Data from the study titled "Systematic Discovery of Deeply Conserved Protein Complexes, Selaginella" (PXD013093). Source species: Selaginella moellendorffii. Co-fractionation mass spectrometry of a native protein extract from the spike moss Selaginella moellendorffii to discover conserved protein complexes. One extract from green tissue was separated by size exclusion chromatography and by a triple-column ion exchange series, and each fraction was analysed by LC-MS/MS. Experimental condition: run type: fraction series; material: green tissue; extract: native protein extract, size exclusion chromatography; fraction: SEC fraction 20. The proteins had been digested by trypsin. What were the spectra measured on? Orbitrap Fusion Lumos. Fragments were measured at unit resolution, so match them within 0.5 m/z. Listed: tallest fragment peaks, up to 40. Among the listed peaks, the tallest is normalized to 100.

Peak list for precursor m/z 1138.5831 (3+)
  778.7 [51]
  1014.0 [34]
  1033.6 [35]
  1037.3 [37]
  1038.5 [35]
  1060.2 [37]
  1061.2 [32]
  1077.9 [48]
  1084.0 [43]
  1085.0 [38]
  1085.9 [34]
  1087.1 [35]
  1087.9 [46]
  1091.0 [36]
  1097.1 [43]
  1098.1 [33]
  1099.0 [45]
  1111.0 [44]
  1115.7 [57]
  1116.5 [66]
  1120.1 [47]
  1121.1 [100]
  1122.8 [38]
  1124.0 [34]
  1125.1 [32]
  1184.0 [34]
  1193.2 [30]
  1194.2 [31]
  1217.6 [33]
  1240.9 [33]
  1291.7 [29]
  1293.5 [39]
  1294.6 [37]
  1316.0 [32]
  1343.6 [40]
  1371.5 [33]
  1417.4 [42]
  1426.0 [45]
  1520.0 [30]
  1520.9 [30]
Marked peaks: 1087.9 is b22²⁺ | 1426.0 is y15 | 1343.6 is b28²⁺ | 1014.0 is y10 | 1184.0 is y12 | 1240.9 is y13 | 1520.0 is b15 | 1291.7 is b13
Peptide matches:
#1 TPGHPENSETAGIEVTTGPLGQGVANAVGLALAER (90%)
PTMs: none
Formula: C145H237N43O52
Theoretical neutral mass: 3412.7223 Da
Precursor mass error: +1.5 ppm
Intensity explained: 18%
Bond coverage: 7 of 34
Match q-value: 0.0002
Precursor neutral mass: 3412.727 Da